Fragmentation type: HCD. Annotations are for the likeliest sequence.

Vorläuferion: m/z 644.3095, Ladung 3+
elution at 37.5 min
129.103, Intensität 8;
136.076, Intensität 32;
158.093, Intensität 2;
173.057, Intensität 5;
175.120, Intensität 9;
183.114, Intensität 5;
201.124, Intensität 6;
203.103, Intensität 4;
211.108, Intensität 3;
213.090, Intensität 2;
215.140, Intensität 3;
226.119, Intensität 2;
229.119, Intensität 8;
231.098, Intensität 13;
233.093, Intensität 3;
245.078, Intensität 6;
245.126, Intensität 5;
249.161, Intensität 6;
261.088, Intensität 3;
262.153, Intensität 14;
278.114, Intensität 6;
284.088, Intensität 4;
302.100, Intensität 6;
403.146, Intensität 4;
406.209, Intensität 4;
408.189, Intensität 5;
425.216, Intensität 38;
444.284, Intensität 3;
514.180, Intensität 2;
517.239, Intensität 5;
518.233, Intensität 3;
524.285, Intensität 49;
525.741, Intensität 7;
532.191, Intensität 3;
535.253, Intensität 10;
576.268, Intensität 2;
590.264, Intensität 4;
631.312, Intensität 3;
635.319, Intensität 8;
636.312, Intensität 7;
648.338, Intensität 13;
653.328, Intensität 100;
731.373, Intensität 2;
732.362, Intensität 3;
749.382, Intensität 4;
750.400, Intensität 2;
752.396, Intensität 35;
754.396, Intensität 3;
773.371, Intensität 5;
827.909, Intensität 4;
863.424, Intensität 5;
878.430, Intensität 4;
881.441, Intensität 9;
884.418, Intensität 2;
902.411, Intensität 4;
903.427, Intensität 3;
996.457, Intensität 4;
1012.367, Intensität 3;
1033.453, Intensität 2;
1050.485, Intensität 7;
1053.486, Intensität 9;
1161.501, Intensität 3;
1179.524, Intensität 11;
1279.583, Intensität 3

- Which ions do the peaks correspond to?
  175.12 y1 +R
262.15 y2 +S
425.22 y3 +Y
524.29 y4 +V
653.33 y5 +E
752.40 y6 +V
881.44 y7 +E
996.46 y8 +D
1053.49 y9 +G
884.42 y15++
278.11 b2 +YN
406.21 b3 +K
535.25 b4 +E
648.34 b5 +I
749.38 b6 +T
878.43 b7 +E
1050.49 b9 +GD
525.74 b9++
1179.52 b10 +E
590.26 b10++
158.09 y1-NH3
245.13 y2-NH3
408.19 y3-NH3
635.32 y5-H2O
863.42 y7-H2O
261.09 b2-NH3
517.24 b4-H2O
631.31 b5-NH3
731.37 b6-H2O
732.36 b6-NH3
1033.45 b9-NH3
1161.50 b10-H2O
173.06 internal-GD
201.12 internal-EV-CO
203.10 internal-TE-CO
211.11 internal-EV-H2O
213.09 internal-TE-H2O
215.14 internal-IT
229.12 internal-EV
231.10 internal-TE
245.08 internal-DE
284.09 internal-EGD-H2O
302.10 internal-EGD
403.15 internal-TEGD
136.08 Imm-Y

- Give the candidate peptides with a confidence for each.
    YNKEITEGDEVEVYSR (prob. 0.99)

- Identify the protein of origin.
  RNA-binding protein FXR2 (FXR2, P51116), residues 65 to 80.

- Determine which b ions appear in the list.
  b2, b3, b4, b5, b6, b7, b9 and b10.